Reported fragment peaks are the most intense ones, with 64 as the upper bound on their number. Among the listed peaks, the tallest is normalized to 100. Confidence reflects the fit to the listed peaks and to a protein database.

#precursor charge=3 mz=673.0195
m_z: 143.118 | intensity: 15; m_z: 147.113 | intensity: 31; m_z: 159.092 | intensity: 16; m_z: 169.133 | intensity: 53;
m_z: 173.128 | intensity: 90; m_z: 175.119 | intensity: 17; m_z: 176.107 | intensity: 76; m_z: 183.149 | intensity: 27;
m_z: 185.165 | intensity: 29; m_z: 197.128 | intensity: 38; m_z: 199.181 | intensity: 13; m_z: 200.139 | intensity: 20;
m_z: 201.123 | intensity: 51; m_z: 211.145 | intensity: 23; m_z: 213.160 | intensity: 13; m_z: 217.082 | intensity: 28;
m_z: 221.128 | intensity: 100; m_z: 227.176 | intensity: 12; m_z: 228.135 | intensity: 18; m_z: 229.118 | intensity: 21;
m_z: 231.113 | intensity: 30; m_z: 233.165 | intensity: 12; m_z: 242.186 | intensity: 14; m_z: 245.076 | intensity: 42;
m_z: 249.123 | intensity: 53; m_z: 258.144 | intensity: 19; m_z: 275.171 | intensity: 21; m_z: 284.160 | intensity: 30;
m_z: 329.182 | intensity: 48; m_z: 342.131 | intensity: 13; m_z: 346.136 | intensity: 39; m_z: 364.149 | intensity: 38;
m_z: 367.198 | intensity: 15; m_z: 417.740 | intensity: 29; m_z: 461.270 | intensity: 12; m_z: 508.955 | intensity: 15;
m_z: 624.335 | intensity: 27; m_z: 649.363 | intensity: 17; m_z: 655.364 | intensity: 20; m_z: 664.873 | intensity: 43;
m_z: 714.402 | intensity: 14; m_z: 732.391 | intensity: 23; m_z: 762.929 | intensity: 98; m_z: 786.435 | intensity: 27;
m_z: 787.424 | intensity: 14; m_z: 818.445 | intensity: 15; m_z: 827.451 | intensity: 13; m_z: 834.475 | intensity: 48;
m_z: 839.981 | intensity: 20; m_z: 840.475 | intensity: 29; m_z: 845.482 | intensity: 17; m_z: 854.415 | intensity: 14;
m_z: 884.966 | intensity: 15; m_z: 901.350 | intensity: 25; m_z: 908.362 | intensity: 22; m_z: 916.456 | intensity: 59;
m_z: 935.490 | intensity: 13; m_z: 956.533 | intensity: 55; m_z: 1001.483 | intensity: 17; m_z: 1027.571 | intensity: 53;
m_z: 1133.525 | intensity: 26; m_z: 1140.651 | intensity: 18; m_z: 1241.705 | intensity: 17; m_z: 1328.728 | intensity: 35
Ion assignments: y1+ (147.113), a2+ (221.128), b2-H2O+ (231.113), b2+ (249.123), y2-NH3+ (258.144), y2+ (275.171), internal PVS (284.160), internal DEP (342.131), b3-H2O+ (346.136), b3+ (364.149), y5+ (649.363), y12++ (664.873), y13++ (714.402), y14++ (762.929), y6+ (786.435), y15-H2O++ (818.445), y15++ (827.451), y16++ (884.966), y17++ (935.490), y8+ (956.533), y9+ (1027.571), y10+ (1140.651), y11+ (1241.705), y12+ (1328.728)
Suggested sequence: FTDEPVSTLAGLHFNIQK, near certain, 99%
PTMs: none
Elemental formula: C92H141N23O28
Explained intensity: 42%
Bonds covered: 14 of 17
Protein: KASH domain-containing protein (PSYICH_LOCUS12718, A0A9P0D983)
Position in protein: 5888-5905

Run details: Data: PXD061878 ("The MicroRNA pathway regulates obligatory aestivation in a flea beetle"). Species sampled: Psylliodes chrysocephalus. The sample: material: whole body, adult females (pool of 4). Enzymatic digestion was performed using trypsin. The mass spectrometer used was Q Exactive, with HCD as the fragmentation method.